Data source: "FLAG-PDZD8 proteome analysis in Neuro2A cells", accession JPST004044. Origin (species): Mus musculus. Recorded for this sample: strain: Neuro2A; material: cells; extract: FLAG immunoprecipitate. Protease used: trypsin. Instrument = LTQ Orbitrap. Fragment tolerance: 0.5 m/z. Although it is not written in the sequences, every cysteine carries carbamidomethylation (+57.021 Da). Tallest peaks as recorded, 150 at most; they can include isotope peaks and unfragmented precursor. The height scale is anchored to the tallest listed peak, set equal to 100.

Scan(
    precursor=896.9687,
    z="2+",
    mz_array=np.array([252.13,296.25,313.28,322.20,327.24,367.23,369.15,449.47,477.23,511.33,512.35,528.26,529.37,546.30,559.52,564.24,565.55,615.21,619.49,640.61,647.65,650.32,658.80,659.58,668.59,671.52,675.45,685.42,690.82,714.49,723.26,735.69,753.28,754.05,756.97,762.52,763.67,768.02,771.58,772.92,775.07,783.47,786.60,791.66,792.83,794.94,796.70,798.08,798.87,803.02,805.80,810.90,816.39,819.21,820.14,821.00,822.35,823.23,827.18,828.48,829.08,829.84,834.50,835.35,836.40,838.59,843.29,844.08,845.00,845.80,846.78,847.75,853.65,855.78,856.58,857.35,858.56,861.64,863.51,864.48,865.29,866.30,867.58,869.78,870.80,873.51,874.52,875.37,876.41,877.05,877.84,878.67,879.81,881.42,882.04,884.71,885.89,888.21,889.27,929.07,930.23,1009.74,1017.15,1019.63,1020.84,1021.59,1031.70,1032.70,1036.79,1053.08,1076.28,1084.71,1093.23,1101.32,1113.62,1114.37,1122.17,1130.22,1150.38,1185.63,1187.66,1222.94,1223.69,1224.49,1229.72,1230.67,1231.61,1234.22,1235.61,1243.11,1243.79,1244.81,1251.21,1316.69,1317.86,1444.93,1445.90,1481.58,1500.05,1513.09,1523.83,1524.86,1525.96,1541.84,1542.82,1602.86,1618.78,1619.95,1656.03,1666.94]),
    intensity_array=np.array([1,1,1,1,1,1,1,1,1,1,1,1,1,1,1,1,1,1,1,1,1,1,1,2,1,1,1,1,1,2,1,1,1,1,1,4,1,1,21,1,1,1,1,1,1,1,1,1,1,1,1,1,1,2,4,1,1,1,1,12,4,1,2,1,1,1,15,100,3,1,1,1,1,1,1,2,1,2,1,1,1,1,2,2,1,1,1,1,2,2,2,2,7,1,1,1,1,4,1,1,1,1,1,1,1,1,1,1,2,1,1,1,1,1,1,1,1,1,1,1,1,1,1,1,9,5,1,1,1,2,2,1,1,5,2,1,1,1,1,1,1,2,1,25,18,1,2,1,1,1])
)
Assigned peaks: 762.52 [y7], 763.67 [y7 isotope], 771.58 [y14 2+], 828.48 [y15 2+], 888.21 [precursor-H2O 2+], 1229.72 [y11], 1230.67 [y11 isotope], 1316.69 [y12], 1317.86 [y12 isotope], 1541.84 [y14], 1542.82 [y14 isotope], 1618.78 [b15], 1619.95 [b15 isotope]
Candidate sequences:
1. HNPQSPLQESSATLKR | probable, 90%
PTMs: none
Molecular formula: C75H125N25O26
Monoisotopic mass: 1791.9228 Da
Precursor error: +0.0 ppm
Share of listed intensity explained: 31%
Bonds covered: 6 of 15
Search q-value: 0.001
Source protein: Protein deacetylase HDAC6 (Hdac6, Q9Z2V5)
Taxon: Mus musculus
Observed mass: 1791.923 Da